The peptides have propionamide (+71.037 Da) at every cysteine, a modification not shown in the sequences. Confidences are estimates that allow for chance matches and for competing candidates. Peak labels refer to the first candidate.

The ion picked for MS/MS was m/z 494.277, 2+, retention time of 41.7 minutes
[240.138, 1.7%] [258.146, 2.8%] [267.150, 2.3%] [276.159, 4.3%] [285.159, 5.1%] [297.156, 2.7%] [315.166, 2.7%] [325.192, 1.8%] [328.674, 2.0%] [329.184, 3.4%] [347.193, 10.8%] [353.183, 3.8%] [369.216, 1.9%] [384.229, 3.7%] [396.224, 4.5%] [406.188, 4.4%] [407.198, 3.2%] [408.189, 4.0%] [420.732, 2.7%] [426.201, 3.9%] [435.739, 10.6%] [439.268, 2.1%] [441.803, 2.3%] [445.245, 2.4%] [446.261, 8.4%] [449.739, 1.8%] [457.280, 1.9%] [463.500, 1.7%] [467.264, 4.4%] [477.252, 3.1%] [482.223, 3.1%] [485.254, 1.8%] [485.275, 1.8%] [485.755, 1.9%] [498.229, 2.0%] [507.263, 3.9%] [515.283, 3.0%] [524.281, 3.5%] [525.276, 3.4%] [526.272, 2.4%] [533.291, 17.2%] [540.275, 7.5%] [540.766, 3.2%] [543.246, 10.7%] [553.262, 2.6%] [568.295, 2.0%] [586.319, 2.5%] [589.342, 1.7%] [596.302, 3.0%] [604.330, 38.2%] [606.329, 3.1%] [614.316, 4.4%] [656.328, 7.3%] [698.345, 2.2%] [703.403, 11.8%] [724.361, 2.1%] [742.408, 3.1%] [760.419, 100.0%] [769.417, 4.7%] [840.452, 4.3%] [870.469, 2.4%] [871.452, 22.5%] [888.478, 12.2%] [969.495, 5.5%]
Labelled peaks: 276.159 (y2), 347.193 (y3), 446.261 (y4), 533.291 (y5), 267.150 (y5++), 604.330 (y6), 703.403 (y7), 760.419 (y8), 888.478 (y9), 285.159 (b3), 384.229 (b4), 258.146 (y2-H2O), 329.184 (y3-H2O), 515.283 (y5-H2O), 586.319 (y6-H2O), 742.408 (y8-H2O), 870.469 (y9-H2O), 871.452 (y9-NH3), 435.739 (y9-H2O++), 524.281 (b6-H2O), 485.275 (p-H2O++), 315.166 (internal GVAS)
Possible identities:
  VQGVASVAEK | high, 99%
Calculated monoisotopic mass: 986.5397 Da
Backbone bonds with an ion: 8 of 9
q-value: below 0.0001
Taxon: Homo sapiens
Neutral mass: 986.539 Da
Stretches of unproven order: E9-K10

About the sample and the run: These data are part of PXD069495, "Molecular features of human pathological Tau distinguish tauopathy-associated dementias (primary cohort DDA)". The sample was taken from Homo sapiens. The sample: material: cerebral cortex; clinical group: chronic traumatic encephalopathy; extract: sarkosyl-insoluble fraction. The protein sample was treated with trypsin for digestion. Measurements were performed with timsTOF Pro as the instrument.